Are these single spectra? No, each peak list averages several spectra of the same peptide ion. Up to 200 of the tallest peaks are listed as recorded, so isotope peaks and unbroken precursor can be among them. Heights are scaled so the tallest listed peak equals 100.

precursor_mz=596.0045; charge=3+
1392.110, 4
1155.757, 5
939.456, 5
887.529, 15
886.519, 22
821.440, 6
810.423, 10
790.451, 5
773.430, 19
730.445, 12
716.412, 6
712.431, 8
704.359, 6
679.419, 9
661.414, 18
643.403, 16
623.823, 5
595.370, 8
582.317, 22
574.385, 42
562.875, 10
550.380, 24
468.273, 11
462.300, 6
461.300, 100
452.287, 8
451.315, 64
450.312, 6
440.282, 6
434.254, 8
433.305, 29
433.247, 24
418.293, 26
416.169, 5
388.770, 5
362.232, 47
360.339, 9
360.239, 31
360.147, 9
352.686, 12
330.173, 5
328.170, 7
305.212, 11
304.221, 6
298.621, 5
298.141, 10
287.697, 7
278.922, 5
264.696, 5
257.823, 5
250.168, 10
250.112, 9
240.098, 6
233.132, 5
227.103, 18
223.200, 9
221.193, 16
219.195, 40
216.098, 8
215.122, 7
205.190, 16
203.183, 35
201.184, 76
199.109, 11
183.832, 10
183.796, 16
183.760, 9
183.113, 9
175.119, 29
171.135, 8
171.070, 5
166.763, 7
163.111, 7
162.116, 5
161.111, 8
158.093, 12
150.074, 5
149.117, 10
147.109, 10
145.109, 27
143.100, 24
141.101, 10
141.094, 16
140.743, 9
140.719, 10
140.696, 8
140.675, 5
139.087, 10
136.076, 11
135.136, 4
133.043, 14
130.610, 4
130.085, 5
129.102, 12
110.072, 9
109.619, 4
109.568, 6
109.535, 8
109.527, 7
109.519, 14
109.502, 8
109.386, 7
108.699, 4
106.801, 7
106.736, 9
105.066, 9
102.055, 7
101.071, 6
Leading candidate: (itraq8)-GVLSC(cam)ASQEVK(itraq8) 0.99
Modifications: an iTRAQ 8-plex tag on the N-terminus, carbamidomethylation on C5 and an iTRAQ 8-plex tag on K11 | Intensity explained: 29% | Backbone bonds with an ion: 8 of 10 | Organism: Arabidopsis thaliana | Order not fixed by the main ion series: A6-Q8
Marked peaks: [(451.315, "y1"), (550.380, "y2"), (679.419, "y3"), (362.232, "b1"), (461.300, "b2"), (574.385, "b3"), (661.414, "b4"), (821.440, "b5"), (790.451, "y4-NH3"), (704.359, "y10-NH3 2+"), (643.403, "b4-H2O"), (433.305, "a2"), (416.169, "internal ASQE"), (101.071, "Imm-Q"), (102.055, "Imm-E"), (133.043, "Imm-C(cam)"), (305.212, "whole tag"), (462.300, "b2 13C")]

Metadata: The origin of the sample is Arabidopsis thaliana. Tandem mass spectra were obtained by HCD.